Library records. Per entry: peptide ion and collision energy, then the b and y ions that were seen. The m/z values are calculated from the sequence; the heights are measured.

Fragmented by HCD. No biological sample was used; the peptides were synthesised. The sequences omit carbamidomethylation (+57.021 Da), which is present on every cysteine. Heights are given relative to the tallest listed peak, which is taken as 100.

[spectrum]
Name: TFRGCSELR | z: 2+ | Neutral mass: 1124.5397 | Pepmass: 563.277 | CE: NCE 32
MZ | RelativeIntensity | ion
175.12 | 47 | y1
249.12 | 9 | b2
288.20 | 100 | y2
405.22 | 11 | b3
504.28 | 2 | y4
512.75 | 4 | y8^2+
622.28 | 3 | b5
709.31 | 7 | b6
721.33 | 47 | y6
838.35 | 92 | b7
951.44 | 15 | b8

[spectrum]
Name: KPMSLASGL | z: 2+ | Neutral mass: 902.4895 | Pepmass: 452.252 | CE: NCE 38
MZ | RelativeIntensity | ion
132.10 | 100 | y1
189.12 | 74 | y2
226.15 | 14 | b2
276.16 | 10 | y3
357.20 | 15 | b3
358.19 | 3 | b7^2+
444.23 | 21 | b4
557.31 | 36 | b5
628.35 | 25 | b6
715.38 | 8 | b7
772.40 | 11 | b8

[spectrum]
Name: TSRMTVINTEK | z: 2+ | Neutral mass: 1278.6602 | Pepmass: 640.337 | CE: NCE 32
MZ | RelativeIntensity | ion
147.11 | 75 | y1
276.16 | 35 | y2
345.19 | 13 | b3
377.20 | 35 | y3
452.24 | 13 | b8^2+
491.25 | 34 | y4
502.76 | 13 | b9^2+
577.28 | 15 | b5
604.33 | 13 | y5
676.34 | 72 | b6
703.40 | 5 | y6
789.43 | 100 | b7
804.45 | 7 | y7
903.47 | 77 | b8
935.49 | 7 | y8
1004.52 | 40 | b9
1133.56 | 63 | b10

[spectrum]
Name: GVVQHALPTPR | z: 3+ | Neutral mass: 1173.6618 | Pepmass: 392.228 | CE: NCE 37
MZ | RelativeIntensity | ion
157.10 | 17 | b2
175.12 | 42 | y1
235.64 | 4 | y4^2+
272.17 | 38 | y2
373.22 | 12 | y3
396.23 | 21 | y7^2+
452.26 | 34 | b9^2+
470.27 | 100 | y4
583.36 | 42 | y5
592.32 | 7 | b6
654.39 | 76 | y6
791.45 | 32 | y7

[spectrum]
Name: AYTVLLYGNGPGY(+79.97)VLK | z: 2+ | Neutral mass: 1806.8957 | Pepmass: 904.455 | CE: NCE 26
MZ | RelativeIntensity | ion
147.11 | 10 | y1
235.11 | 7 | b2
260.20 | 9 | y2
336.16 | 18 | b3
359.27 | 13 | y3
435.22 | 17 | b4
548.31 | 27 | b5
574.26 | 3 | y10^2+
630.80 | 2 | y11^2+
661.39 | 23 | b6
687.35 | 3 | y12^2+
736.88 | 2 | y13^2+
756.37 | 15 | y6
813.39 | 28 | y7
824.46 | 9 | b7
927.43 | 21 | y8
984.46 | 100 | y9
1052.54 | 5 | b10
1147.52 | 96 | y10
1260.60 | 55 | y11
1373.69 | 32 | y12
1449.65 | 2 | b13
1472.75 | 3 | y13

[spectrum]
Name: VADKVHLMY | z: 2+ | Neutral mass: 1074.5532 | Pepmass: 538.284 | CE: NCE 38
MZ | RelativeIntensity | ion
171.11 | 70 | b2
182.08 | 81 | y1
286.14 | 11 | b3
313.12 | 52 | y2
325.68 | 32 | b6^2+
382.23 | 17 | b7^2+
395.72 | 3 | y6^2+
414.23 | 31 | b4
426.21 | 3 | y3
447.75 | 2 | b8^2+
453.23 | 4 | y7^2+
488.75 | 10 | y8^2+
513.30 | 28 | b5
563.26 | 53 | y4
650.36 | 100 | b6
662.33 | 10 | y5
763.45 | 27 | b7
790.43 | 10 | y6
894.49 | 3 | b8
905.45 | 17 | y7
976.49 | 18 | y8

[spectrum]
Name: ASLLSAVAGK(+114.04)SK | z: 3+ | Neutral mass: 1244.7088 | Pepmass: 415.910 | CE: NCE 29
MZ | RelativeIntensity | ion
147.11 | 6 | y1
159.08 | 15 | b2
234.14 | 12 | y2
238.65 | 3 | y3^2+
272.16 | 8 | b3
302.67 | 6 | y5^2+
352.21 | 2 | y6^2+
385.24 | 4 | b4
472.28 | 4 | b5
476.28 | 15 | y3
533.30 | 68 | y4
543.31 | 7 | b6
604.34 | 100 | y5
642.38 | 3 | b7
703.41 | 19 | y6
774.45 | 11 | y7
861.48 | 27 | y8
974.56 | 3 | y9

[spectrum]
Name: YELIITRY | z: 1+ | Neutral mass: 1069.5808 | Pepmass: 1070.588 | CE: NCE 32
MZ | RelativeIntensity | ion
293.11 | 48 | b2
338.18 | 4 | y2
406.20 | 74 | b3
439.23 | 7 | y3
519.28 | 28 | b4
552.31 | 5 | y4
632.37 | 4 | b5
665.40 | 3 | y5
733.41 | 2 | b6
778.48 | 31 | y6
889.51 | 13 | b7
907.52 | 100 | y7

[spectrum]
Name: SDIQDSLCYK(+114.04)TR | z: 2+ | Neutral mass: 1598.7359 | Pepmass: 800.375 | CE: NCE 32
MZ | RelativeIntensity | ion
175.12 | 13 | y1
203.07 | 19 | b2
276.17 | 21 | y2
316.15 | 22 | b3
444.21 | 9 | b4
518.30 | 26 | y3
559.24 | 6 | b5
642.80 | 2 | y9^2+
646.27 | 4 | b6
681.37 | 40 | y4
699.35 | 2 | y10^2+
759.35 | 2 | b7
841.40 | 83 | y5
954.48 | 38 | y6
1041.51 | 73 | y7
1156.54 | 100 | y8
1284.60 | 40 | y9
1397.68 | 2 | y10